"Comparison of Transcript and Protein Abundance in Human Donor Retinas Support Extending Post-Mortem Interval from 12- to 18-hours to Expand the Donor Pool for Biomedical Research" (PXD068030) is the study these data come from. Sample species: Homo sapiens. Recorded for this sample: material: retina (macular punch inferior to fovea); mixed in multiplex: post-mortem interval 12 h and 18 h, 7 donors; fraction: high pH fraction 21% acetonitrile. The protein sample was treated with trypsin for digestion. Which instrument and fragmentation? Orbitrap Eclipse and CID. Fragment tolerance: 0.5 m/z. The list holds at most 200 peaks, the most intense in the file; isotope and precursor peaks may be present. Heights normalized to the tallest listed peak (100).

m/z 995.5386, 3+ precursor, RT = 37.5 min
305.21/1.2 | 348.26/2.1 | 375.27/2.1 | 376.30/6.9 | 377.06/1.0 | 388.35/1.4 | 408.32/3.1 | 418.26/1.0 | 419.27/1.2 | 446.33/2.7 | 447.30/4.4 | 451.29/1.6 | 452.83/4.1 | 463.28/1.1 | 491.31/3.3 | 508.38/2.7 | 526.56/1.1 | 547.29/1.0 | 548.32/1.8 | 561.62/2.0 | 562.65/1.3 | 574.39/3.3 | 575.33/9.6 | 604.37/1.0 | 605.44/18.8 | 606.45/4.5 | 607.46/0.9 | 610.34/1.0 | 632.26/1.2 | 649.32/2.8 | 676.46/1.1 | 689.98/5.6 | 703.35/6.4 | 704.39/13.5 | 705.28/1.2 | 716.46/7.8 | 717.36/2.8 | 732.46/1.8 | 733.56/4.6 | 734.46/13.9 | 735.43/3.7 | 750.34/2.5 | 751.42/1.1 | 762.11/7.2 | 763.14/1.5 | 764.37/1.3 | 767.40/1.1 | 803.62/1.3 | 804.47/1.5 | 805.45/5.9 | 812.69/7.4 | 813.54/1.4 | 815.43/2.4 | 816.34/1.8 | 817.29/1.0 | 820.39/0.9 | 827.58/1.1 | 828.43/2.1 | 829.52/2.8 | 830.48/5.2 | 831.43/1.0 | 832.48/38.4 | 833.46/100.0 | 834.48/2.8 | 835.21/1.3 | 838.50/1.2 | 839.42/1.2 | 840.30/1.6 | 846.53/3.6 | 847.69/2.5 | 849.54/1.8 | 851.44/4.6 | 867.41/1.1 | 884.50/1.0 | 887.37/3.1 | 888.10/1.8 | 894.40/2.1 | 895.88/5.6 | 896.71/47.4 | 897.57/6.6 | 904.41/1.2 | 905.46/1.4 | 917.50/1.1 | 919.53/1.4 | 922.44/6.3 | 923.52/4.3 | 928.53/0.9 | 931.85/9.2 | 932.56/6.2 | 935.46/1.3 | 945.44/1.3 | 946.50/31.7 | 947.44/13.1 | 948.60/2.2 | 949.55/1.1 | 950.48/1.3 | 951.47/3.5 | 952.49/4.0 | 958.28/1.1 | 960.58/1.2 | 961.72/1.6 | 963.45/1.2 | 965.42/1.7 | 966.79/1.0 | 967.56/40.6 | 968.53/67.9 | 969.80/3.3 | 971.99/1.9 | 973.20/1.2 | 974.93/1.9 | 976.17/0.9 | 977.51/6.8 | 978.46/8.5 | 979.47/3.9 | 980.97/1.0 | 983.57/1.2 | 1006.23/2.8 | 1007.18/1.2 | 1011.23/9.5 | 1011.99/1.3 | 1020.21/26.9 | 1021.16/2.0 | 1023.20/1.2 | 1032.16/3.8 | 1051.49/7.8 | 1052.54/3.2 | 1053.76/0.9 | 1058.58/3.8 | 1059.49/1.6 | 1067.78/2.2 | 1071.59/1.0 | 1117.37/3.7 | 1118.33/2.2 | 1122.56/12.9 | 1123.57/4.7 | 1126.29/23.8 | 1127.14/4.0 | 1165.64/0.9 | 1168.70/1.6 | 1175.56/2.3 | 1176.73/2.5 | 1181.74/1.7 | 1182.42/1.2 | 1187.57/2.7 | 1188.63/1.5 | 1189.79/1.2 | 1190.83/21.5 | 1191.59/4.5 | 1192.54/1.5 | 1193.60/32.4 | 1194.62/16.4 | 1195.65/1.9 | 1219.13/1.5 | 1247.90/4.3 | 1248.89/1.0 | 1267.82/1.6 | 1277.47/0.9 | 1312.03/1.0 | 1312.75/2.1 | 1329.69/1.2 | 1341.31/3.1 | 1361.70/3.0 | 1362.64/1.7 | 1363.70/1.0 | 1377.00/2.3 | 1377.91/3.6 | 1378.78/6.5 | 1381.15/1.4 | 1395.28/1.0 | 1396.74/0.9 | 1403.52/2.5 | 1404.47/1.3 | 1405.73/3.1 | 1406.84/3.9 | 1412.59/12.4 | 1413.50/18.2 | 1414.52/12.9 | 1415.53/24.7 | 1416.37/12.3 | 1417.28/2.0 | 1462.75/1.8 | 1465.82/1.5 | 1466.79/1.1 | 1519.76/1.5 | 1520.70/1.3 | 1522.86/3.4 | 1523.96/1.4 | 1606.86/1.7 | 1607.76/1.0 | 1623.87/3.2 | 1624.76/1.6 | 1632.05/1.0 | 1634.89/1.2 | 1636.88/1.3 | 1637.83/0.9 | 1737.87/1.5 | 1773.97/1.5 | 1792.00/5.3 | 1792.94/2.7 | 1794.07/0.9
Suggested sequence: [+304.2071]-GEGTTTAEAAPATGSK[+304.2071]PDEPGK[+304.2071]
Confidence: very high, 99%
Competing matches: none
Modified residues: a TMTpro tag on the N-terminus, a TMTpro tag on K16 and a TMTpro tag on K22
Theoretical neutral mass: 2983.5920 Da
Precursor mass error: +0.7 ppm
Matched intensity: 53%
Backbone bonds with an ion: 15 of 21
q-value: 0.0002
Fragment annotation:
508.38: y2
605.44: y3
606.45: y3 iso1
649.32: b4
716.46: y4-H2O
717.36: y4-H2O iso1
734.46: y4
735.43: y4 iso1
750.34: b5
751.42: b5 iso1
832.48: y20 3+ or y5-NH3
833.46: b6-H2O
834.48: b6-H2O iso1
851.44: b6
896.71: y12 2+
922.44: b7
923.52: b7 iso1
931.85: y13 2+
946.50: y6
947.44: y6 iso1
967.56: y14 2+
1011.23: b16-H2O 2+
1020.21: b16 2+
1032.16: y15 2+
1051.49: b8
1052.54: b8 iso1
1067.78: y16 2+
1122.56: b9
1123.57: b9 iso1
1126.29: b18 2+
1175.56: b10-H2O
1190.83: b19 2+
1193.60: b10
1194.62: b10 iso1
1247.90: y20 2+
1361.70: b12
1362.64: b12 iso1
1378.78: y7
1522.86: y9
1523.96: y9 iso1
1623.87: y10
1624.76: y10 iso1
1792.00: y12
1792.94: y12 iso1